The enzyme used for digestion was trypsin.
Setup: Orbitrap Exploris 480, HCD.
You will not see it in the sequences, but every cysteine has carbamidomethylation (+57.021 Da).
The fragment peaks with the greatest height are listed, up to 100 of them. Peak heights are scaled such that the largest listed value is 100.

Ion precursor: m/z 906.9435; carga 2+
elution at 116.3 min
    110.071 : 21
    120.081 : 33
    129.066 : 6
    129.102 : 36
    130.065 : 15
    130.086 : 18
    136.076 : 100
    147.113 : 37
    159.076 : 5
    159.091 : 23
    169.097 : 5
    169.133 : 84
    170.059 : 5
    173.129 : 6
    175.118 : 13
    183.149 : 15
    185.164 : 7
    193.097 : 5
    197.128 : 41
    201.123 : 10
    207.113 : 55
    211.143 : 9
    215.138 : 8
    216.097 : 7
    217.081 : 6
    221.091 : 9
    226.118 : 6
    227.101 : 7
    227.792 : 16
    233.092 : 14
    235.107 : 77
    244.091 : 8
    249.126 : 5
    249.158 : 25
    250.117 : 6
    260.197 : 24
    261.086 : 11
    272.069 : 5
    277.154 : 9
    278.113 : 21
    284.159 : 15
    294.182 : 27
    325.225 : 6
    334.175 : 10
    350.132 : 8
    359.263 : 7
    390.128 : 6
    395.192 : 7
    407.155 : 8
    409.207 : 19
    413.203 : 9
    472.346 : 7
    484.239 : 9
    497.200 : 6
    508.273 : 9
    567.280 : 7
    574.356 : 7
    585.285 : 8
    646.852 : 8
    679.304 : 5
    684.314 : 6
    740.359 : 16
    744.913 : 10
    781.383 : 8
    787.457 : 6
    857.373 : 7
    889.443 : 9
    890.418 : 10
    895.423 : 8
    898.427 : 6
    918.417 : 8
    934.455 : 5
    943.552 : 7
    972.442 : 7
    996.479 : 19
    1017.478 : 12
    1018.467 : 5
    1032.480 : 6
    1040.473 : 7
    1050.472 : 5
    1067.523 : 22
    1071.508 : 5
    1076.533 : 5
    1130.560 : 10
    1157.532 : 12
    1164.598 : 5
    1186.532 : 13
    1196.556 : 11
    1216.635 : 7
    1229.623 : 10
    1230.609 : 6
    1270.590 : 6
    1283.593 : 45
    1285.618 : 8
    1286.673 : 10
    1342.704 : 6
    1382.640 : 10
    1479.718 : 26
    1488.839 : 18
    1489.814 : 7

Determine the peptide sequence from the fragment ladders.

The precursor at m/z 906.9435, charge 2+, has a neutral mass of 1811.872 Da.

From a start of water plus a proton (19.018), the y ions read from the C-terminal end:
y1 147.113: +128.095 = K
y2 294.182: +147.069 = F
y3 409.207: +115.025 = D
y4 508.273: +99.066 = V
y6 781.383: +273.110 = a gap that fits C(+57.02) + L/I, or S + W (order open)
y7 895.423: +114.040 = N
y8 996.479: +101.056 = T
y9 1067.523: +71.044 = A
y10 1196.556: +129.033 = E
y11 1283.593: +87.037 = S
y13 1479.718: +196.125 = a gap that fits P + V (order open)
MH+ exceeds the last y ion by 333.16, corresponding to a gap that fits F + W (order open)

b series, reading in from the N-terminus, initial value a proton (1.007):
b2 235.107: +234.100 = a gap that fits A + Y, or F + S, or H + P (order open)
b3 334.175: +99.068 = V
b 1032.480: +698.305 = a stretch of undetermined residues

Partial sequence: [234.100 Da]V[196.125 Da]SEATN[273.110 Da]VDFK.

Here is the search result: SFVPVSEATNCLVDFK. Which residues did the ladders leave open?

The gap of 234.100 is SF, calculated 234.100.
The gap of 196.125 is PV, calculated 196.121.
The gap of 273.110 is C[Carbamidomethyl]L, calculated 273.115.
Total: 1811.876 Da calculated, 1811.872 Da from the precursor.

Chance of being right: 99%
Marked peaks:
120.081,imm. F
129.102,y1-H2O
130.086,y1-NH3
147.113,y1
207.113,a2
235.107,b2
277.154,y2-NH3
284.159,int PVS
294.182,y2
334.175,b3
409.207,y3
413.203,int PVSE
484.239,int PVSEA
508.273,y4
585.285,int PVSEAT
740.359,y13 2+
781.383,y6
895.423,y7
898.427,parent-NH3 2+
996.479,y8
1032.480,b10
1050.472,y9-NH3
1067.523,y9
1196.556,y10
1283.593,y11
1382.640,y12
1479.718,y13